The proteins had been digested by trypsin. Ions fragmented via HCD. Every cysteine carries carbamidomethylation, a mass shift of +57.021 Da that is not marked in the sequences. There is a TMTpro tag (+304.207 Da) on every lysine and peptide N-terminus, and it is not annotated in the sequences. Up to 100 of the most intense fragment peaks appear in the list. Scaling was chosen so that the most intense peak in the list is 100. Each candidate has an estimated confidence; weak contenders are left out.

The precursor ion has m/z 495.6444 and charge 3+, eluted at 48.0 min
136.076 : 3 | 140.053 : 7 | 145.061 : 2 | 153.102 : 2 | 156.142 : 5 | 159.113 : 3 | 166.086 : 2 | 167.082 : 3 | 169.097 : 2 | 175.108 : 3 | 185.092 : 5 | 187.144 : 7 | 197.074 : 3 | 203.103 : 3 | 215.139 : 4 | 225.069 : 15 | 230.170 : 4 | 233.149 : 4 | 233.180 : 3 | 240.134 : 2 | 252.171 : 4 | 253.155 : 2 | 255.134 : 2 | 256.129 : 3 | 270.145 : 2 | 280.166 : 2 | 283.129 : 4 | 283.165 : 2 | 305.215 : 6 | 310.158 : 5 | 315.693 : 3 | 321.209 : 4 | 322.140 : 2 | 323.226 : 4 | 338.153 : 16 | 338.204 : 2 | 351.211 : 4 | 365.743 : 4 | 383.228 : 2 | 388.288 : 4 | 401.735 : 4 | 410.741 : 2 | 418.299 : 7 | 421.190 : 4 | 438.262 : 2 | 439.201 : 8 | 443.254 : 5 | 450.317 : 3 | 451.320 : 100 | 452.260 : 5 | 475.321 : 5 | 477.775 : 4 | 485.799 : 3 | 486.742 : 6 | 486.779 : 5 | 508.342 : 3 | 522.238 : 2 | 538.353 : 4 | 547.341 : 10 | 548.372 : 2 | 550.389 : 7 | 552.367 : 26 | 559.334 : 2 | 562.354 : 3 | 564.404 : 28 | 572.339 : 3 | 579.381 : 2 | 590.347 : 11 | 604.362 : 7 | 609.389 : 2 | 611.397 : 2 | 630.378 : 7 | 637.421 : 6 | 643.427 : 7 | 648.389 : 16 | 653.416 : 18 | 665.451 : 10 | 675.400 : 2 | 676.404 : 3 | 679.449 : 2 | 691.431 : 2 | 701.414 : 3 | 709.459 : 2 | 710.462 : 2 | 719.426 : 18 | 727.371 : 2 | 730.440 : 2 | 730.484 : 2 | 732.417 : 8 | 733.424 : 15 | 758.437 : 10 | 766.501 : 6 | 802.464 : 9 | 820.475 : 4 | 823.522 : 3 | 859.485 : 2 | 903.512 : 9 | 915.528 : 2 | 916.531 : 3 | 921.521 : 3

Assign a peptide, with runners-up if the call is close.
IETATTLK (almost certain)

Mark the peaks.
y1 at 451.320; y2 at 564.404; y3 at 665.451; y4 at 766.501; b1 at 418.299; b2 at 547.341; b3 at 648.389; b4 at 719.426; b5 at 820.475; b6 at 921.521; b3-H2O at 630.378; b4-H2O at 701.414; b5-H2O at 802.464; b6-H2O at 903.512; a4 at 691.431; whole tag at 305.215